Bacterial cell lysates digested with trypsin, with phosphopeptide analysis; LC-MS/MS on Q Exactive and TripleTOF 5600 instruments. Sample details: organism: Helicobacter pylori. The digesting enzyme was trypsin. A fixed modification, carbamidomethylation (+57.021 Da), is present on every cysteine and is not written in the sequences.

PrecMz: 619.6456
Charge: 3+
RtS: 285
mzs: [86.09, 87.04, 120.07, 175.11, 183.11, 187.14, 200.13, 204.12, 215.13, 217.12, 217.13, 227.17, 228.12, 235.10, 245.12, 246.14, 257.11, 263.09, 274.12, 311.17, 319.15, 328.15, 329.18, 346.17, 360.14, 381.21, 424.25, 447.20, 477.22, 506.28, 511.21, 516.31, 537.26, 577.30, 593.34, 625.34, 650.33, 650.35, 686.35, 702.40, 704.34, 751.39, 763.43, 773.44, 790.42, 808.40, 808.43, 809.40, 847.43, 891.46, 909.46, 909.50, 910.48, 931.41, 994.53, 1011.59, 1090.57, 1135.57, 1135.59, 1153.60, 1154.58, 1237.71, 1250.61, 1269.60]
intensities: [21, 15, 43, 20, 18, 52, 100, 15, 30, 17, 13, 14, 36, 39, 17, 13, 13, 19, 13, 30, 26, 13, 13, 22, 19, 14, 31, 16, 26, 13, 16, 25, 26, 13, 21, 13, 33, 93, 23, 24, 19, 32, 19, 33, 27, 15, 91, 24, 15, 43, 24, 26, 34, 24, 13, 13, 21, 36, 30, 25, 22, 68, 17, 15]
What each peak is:
y5	593.34
y6	650.35
y7	751.39
y8	808.43
y9	909.46
y11	1153.60
y11 2+	577.30
b3	329.18
b6	704.34
y8-H2O	790.42
y9-H2O	891.46
y11-H2O	1135.59
y12-H2O	1250.61
b3-H2O	311.17
b4-H2O	424.25
b6-H2O	686.35
PFT internal	346.17
L/I immonium	86.09
Peptide call: NITIFDPFTGTGSFIAR
Conf.: 90%
Modifications: none
Elemental formula: C86H129N21O25
Calculated monoisotopic mass: 1855.9468 Da
Intensity explained: 34%
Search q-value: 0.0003
Precursor neutral mass: 1855.915 Da